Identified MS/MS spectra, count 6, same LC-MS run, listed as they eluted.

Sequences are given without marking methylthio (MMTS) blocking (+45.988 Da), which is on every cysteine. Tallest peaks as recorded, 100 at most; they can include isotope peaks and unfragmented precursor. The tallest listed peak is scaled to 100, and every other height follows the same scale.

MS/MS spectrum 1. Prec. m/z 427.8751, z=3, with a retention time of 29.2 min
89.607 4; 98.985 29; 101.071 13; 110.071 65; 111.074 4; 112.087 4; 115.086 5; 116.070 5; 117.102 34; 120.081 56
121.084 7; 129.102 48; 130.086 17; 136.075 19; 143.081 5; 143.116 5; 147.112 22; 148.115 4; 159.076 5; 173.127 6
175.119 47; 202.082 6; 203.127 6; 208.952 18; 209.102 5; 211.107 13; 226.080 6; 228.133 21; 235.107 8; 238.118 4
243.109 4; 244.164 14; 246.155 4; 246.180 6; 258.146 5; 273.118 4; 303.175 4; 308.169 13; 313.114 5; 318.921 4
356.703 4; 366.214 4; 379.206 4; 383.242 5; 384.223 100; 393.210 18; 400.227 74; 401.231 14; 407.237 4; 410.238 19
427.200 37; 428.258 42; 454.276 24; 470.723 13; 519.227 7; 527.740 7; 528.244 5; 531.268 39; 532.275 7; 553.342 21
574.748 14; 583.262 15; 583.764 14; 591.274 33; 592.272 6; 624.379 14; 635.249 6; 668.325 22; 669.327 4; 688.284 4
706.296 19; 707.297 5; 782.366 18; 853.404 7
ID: VQNSANHMPQR (99%)
Matched peaks:
- 101.071: Q immonium
- 110.071: H immonium
- 111.074: H immonium iso1
- 112.087: R-NH3 immonium
- 175.119: y1
- 211.107: b2-NH3
- 228.133: b2
- 273.118: internal-NSA
- 303.175: y2
- 400.227: y3
- 401.231: y3 iso1
- 470.723: y8++
- 519.227: y9-NH3++
- 527.740: y9++
- 528.244: y9++ iso1
- 531.268: y4
- 532.275: y4 iso1
- 583.262: y10-NH3++
- 583.764: y10-NH3++ iso1
- 668.325: y5
- 669.327: y5 iso1
- 782.366: y6
- 853.404: y7

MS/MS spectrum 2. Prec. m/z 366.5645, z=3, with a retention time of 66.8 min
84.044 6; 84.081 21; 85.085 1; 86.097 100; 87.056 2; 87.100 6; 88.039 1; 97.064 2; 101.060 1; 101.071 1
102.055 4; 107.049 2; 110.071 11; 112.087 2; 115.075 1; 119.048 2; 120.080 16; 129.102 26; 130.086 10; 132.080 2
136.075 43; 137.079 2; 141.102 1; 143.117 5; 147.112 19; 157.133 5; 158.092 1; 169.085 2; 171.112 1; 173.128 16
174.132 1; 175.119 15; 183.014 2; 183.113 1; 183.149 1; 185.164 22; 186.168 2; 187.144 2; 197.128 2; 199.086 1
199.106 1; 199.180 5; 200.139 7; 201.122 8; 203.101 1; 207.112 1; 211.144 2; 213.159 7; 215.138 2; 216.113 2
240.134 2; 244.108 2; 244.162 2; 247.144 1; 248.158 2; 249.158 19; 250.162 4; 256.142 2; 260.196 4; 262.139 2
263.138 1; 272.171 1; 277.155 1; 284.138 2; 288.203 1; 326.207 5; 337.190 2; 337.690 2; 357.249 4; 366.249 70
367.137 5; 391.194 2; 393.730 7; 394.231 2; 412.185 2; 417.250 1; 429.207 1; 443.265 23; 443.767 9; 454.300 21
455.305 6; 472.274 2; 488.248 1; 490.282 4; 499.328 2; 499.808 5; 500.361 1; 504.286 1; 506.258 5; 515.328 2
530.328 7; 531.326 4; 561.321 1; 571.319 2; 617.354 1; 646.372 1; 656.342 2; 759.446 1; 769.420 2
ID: VIVLGEGVRR (99%)
Matched peaks:
- 84.044: E-H2O immonium
- 86.097: L/I immonium
- 87.100: L/I immonium iso1
- 102.055: E immonium
- 112.087: R-NH3 immonium
- 158.092: y1-NH3
- 175.119: y1
- 185.164: a2
- 186.168: a2 iso1
- 213.159: b2
- 244.162: y4++
- 337.190: y6++
- 393.730: y7++
- 394.231: y7++ iso1
- 443.265: y8++
- 443.767: y8++ iso1
- 499.808: y9++
- 656.342: y6-NH3
- 769.420: y7-NH3

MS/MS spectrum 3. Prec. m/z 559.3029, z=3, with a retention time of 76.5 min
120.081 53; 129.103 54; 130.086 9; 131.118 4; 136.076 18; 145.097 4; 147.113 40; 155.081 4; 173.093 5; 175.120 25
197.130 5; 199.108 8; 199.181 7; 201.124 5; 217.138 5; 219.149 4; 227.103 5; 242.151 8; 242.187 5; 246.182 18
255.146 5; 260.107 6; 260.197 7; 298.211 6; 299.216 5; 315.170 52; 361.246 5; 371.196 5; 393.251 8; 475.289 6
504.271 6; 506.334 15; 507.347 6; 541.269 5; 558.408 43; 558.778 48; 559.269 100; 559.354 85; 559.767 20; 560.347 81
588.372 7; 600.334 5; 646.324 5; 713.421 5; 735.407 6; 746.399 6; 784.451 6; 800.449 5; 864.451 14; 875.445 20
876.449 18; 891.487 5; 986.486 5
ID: IKTPETAAEM[Oxidation]INTIK (99%)
Matched peaks:
- 129.103: y1-H2O
- 130.086: y1-NH3
- 147.113: y1
- 242.187: b2
- 260.197: y2
- 361.246: y3
- 475.289: y4
- 588.372: y5
- 735.407: y6
- 800.449: y7-CH4SO
- 864.451: y7

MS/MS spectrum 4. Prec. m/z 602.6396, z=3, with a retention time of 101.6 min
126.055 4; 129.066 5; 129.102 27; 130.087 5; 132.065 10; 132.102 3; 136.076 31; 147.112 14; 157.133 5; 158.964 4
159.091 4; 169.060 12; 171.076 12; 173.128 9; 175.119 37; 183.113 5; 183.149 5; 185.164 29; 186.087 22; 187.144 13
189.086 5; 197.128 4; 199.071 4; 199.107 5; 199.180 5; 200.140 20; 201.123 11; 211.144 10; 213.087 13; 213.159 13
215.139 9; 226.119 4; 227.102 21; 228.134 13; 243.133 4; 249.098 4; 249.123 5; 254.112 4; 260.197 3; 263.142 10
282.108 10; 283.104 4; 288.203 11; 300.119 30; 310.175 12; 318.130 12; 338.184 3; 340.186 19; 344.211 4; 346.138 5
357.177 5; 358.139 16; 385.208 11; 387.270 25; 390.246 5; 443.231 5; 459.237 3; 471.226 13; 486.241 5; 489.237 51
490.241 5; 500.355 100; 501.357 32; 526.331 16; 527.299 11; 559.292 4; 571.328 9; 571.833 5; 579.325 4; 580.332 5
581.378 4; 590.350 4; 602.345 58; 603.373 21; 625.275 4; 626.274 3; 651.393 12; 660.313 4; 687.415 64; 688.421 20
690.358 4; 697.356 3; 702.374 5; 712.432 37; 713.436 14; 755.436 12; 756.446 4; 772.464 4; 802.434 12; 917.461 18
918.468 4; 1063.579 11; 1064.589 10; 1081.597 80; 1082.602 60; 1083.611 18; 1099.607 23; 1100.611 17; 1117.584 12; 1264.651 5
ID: GQNIEFSLDDPSISKR (99%)
Matched peaks:
- 169.060: b2-NH3
- 175.119: y1
- 186.087: b2
- 283.104: b3-NH3
- 344.211: y6++
- 390.246: y3
- 459.237: y8++
- 559.292: y10++
- 687.415: y6
- 688.421: y6 iso1
- 697.356: y12++
- 802.434: y7
- 917.461: y8
- 918.468: y8 iso1
- 1117.584: y10
- 1264.651: y11

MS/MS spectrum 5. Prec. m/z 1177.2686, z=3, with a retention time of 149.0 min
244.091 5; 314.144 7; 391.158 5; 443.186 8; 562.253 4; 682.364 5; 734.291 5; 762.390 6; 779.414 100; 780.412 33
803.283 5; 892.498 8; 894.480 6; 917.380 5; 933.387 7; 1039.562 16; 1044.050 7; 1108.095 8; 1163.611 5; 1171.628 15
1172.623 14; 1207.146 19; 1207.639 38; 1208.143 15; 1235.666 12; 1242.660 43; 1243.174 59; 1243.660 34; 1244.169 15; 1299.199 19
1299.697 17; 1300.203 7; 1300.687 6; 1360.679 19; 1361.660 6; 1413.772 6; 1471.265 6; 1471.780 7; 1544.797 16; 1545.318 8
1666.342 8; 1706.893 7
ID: AQNEFDDLIAAQQNAINRPNAPVFIPPPAQNR (90%)
Matched peaks:
- 244.091: internal-NE
- 314.144: b3
- 391.158: internal-NEF
- 443.186: b4
- 682.364: y6
- 762.390: y7-NH3
- 779.414: y7
- 780.412: y7 iso1
- 803.283: b7-NH3
- 892.498: y8
- 894.480: y16++
- 933.387: b8
- 1039.562: y9
- 1171.628: y21++
- 1207.146: y22++
- 1207.639: y22++ iso1
- 1208.143: y22++ iso2
- 1235.666: y11
- 1242.660: y23++
- 1299.199: y24++
- 1299.697: y24++ iso1
- 1300.203: y24++ iso2

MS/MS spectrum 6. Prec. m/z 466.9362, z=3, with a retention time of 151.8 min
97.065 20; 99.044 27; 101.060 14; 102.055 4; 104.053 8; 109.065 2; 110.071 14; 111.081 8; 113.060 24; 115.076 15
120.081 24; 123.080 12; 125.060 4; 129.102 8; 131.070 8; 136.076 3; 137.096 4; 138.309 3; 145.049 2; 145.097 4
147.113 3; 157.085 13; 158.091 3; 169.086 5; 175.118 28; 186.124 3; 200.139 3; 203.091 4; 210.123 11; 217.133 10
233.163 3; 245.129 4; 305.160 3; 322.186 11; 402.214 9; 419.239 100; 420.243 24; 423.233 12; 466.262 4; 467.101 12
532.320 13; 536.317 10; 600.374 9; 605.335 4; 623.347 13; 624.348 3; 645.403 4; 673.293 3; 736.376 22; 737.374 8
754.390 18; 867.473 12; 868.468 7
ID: TALHLSMLIPFR (99%)
Matched peaks:
- 104.053: M immonium
- 110.071: H immonium
- 120.081: F immonium
- 145.097: a2
- 158.091: y1-NH3
- 175.118: y1
- 210.123: y3++
- 245.129: internal-ML
- 305.160: y2-NH3
- 322.186: y2
- 402.214: y3-NH3
- 419.239: y3
- 420.243: y3 iso1
- 423.233: b4
- 532.320: y4
- 536.317: b5
- 605.335: b6-H2O
- 623.347: b6
- 624.348: b6 iso1
- 645.403: y5
- 736.376: b7-H2O
- 737.374: b7-H2O iso1
- 754.390: b7
- 867.473: b8
- 868.468: b8 iso1

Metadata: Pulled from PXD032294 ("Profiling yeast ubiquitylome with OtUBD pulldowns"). The specimen is from Saccharomyces cerevisiae. The sample: material: whole cell lysate, affinity pulldown eluate; medium: YPD; time: mid-exponential phase. The enzyme used for digestion was trypsin. Acquisition was done on Q Exactive.